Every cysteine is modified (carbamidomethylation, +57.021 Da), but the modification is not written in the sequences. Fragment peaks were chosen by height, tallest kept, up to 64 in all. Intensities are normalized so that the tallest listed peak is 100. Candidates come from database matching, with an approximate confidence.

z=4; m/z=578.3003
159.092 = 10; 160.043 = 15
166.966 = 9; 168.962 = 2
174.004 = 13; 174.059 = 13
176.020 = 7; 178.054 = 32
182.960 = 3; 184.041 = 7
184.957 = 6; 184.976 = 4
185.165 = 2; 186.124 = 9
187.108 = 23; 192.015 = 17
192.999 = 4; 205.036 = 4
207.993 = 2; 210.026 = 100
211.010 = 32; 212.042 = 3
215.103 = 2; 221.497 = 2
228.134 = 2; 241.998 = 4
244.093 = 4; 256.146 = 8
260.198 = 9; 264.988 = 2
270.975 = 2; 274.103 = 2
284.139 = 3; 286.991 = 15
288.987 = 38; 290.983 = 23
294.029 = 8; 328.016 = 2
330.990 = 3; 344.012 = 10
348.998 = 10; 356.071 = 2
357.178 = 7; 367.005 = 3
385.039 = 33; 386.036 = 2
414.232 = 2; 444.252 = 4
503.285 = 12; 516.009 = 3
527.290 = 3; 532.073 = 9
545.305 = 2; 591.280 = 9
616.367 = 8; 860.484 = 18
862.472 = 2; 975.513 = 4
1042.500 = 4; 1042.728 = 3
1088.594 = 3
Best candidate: DVKTM[+15.9949]PWYGKIDPFINELK
Conf.: near certain
Modifications: oxidation on M5
Theoretical neutral mass: 2309.1766 Da
Explained intensity: 17%
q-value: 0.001
Stretches of unproven order: D1-V2, K3-T4, P6-K10, P13-F14, N16-E17, L18-K19
Peak assignments:
159.092 = 10 "W immonium"; 160.043 = 15 "unknown"
166.966 = 9 "unknown"; 168.962 = 2 "unknown"
174.004 = 13 "unknown"; 174.059 = 13 "unknown"
176.020 = 7 "unknown"; 178.054 = 32 "unknown"
182.960 = 3 "unknown"; 184.041 = 7 "unknown"
184.957 = 6 "unknown"; 184.976 = 4 "unknown"
185.165 = 2 "unknown"; 186.124 = 9 "unknown"
187.108 = 23 "a2"; 192.015 = 17 "unknown"
192.999 = 4 "unknown"; 205.036 = 4 "unknown"
207.993 = 2 "unknown"; 210.026 = 100 "unknown"
211.010 = 32 "unknown"; 212.042 = 3 "unknown"
215.103 = 2 "b2"; 221.497 = 2 "unknown"
228.134 = 2 "unknown"; 241.998 = 4 "unknown"
244.093 = 4 "unknown"; 256.146 = 8 "unknown"
260.198 = 9 "y2"; 264.988 = 2 "unknown"
270.975 = 2 "unknown"; 274.103 = 2 "unknown"
284.139 = 3 "unknown"; 286.991 = 15 "unknown"
288.987 = 38 "unknown"; 290.983 = 23 "unknown"
294.029 = 8 "unknown"; 328.016 = 2 "unknown"
330.990 = 3 "unknown"; 344.012 = 10 "unknown"
348.998 = 10 "unknown"; 356.071 = 2 "unknown"
357.178 = 7 "unknown"; 367.005 = 3 "unknown"
385.039 = 33 "unknown"; 386.036 = 2 "unknown"
414.232 = 2 "unknown"; 444.252 = 4 "b4"
503.285 = 12 "y4"; 516.009 = 3 "unknown"
527.290 = 3 "unknown"; 532.073 = 9 "unknown"
545.305 = 2 "unknown"; 591.280 = 9 "b5"
616.367 = 8 "y5"; 860.484 = 18 "y7"
862.472 = 2 "unknown"; 975.513 = 4 "y8"
1042.500 = 4 "unknown"; 1042.728 = 3 "unknown"
1088.594 = 3 "y9"

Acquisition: The peptides come from proteins digested with trypsin. Instrument: Q Exactive HF; fragmentation: HCD.